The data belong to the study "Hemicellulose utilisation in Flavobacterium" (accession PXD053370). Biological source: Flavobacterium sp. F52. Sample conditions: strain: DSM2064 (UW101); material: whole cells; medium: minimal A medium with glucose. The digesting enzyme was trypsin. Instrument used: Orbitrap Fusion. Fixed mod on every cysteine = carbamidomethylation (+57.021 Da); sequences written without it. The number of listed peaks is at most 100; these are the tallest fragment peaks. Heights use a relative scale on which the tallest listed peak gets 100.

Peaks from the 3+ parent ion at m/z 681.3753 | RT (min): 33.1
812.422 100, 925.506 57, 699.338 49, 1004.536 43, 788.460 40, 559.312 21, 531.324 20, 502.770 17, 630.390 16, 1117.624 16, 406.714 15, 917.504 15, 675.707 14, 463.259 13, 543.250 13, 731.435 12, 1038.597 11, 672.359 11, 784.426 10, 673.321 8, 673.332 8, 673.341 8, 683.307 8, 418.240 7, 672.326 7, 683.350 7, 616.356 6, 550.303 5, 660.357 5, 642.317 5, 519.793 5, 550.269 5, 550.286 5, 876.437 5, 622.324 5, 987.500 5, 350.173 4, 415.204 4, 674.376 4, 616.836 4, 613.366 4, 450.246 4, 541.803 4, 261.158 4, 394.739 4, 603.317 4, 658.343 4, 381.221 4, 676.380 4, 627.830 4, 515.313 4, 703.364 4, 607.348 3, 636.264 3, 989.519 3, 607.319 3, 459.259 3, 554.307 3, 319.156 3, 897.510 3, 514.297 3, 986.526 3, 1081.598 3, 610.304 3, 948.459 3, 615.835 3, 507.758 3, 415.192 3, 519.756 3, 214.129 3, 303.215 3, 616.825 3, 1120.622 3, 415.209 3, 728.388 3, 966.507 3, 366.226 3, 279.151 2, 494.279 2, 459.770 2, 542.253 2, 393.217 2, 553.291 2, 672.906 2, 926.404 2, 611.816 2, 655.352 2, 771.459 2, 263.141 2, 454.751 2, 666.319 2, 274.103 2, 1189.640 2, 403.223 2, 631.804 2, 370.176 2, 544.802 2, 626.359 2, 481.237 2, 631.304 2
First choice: RAEGEVGLILSEGTVIDRK
Confidence: 99%
Modified residues: none
Precursor mass error: -6.2 ppm
Intensity explained: 71%
Assigned peaks: 274.103 int SEG; 303.215 y2; 350.173 b7++; 366.226 y6++; 394.739 y7++; 406.714 b8++; 418.240 y3; 450.246 y8-H2O++; 454.751 b9-NH3++; 459.259 y8++; 463.259 b9++; 502.770 y9++; 514.297 y4-NH3; 519.793 b10++; 531.324 y4; 543.250 b5; 550.303 y10-H2O++; 554.307 b11-H2O++; 559.312 y10++; 607.348 y11-NH3++; 613.366 y5-NH3; 627.830 b12++; 630.390 y5; 642.317 b6; 675.707 precursor-NH3+++; 699.338 b7; 731.435 y6; 784.426 a8; 788.460 y7; 812.422 b8; 897.510 a9; 917.504 y8; 925.506 b9; 986.526 y9-H2O; 987.500 y9-NH3; 1004.536 y9; 1038.597 b10; 1117.624 y10